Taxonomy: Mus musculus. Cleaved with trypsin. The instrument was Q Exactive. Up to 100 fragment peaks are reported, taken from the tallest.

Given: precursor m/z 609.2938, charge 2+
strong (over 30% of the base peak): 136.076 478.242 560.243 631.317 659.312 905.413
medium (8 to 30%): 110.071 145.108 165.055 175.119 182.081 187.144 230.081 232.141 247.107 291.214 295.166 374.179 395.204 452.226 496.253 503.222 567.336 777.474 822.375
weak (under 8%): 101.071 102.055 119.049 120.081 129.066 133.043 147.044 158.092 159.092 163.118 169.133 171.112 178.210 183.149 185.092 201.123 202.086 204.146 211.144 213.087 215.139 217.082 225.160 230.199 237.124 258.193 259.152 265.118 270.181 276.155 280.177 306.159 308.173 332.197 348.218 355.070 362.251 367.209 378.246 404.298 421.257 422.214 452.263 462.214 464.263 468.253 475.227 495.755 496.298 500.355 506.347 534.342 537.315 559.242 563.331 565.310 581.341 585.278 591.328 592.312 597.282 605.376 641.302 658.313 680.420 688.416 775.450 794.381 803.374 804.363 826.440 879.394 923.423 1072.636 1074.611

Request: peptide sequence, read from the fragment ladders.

Precursor (2+) at m/z 609.2938: neutral mass 1216.573 Da.

In the b series, reading runs from the N-terminus and begins at a proton (1.007):
b1 259.152: +258.145 = N with the terminal +144.10
b2 374.179: +115.027 = D
b3 503.222: +129.043 = E
b4 560.243: +57.021 = G
b5 659.312: +99.069 = V
b6 822.375: +163.063 = Y
b7 923.423: +101.048 = T
From the final b ion to the whole peptide (MH+ minus water): 276.15 = a gap that fits L/I + Y (order open)

From these steps alone: (+144.10)-NDEGVYT(276.15 Da).

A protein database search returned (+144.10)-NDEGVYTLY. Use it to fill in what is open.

276.15 = LY (calculated 276.147)
Total: 1216.573 Da calculated, 1216.573 Da from the precursor.

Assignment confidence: firm
Peak annotations: {"182.08": "y1", "295.17": "y2", "259.15": "b1", "374.18": "b2", "503.22": "b3", "560.24": "b4", "659.31": "b5", "822.38": "b6", "923.42": "b7", "641.30": "b5-H2O", "804.36": "b6-H2O", "905.41": "b7-H2O", "475.23": "a3", "631.32": "a5", "794.38": "a6", "187.14": "internal TL-CO", "215.14": "internal TL", "237.12": "internal YT-CO", "247.11": "internal YT-H2O", "265.12": "internal YT", "102.06": "E immonium", "136.08": "Y immonium", "145.11": "tag ion"}